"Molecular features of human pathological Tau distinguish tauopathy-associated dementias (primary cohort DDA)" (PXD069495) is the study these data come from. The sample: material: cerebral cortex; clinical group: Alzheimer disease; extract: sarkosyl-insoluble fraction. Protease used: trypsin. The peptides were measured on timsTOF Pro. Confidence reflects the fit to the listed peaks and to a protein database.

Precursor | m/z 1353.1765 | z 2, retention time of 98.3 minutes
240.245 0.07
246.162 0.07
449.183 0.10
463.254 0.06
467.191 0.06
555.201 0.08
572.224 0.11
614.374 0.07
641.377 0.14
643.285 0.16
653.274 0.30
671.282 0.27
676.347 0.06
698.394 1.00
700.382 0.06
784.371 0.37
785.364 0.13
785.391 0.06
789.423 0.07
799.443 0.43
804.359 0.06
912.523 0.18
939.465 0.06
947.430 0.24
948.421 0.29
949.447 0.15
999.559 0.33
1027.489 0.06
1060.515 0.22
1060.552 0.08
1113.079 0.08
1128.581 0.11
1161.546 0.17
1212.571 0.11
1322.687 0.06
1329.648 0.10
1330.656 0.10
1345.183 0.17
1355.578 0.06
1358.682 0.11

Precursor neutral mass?
2704.338 Da, the result of (m/z minus 1.00728) times 2.

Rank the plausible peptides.
(-17.03)-QGAAC(+71.04)SVLYLTSVETESLTGPQAVAR
Certainty: confident

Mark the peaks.
463.254  internal SVLY
572.224  b6
641.377  y6
643.285  a7
653.274  b7-H2O
671.282  b7
698.394  y7
784.371  b8
799.443  y8
912.523  y9
947.430  b9
999.559  y10
1060.515  b10
1128.581  y11
1161.546  b11
1329.648  b13-H2O
1330.656  b13-NH3
1358.682  y13

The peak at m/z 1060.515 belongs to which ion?
m/z 1060.515 is labelled b10, which refers to the first 10 residues (QGAACSVLYL), charge 1+.

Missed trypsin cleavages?
The peptide contains none.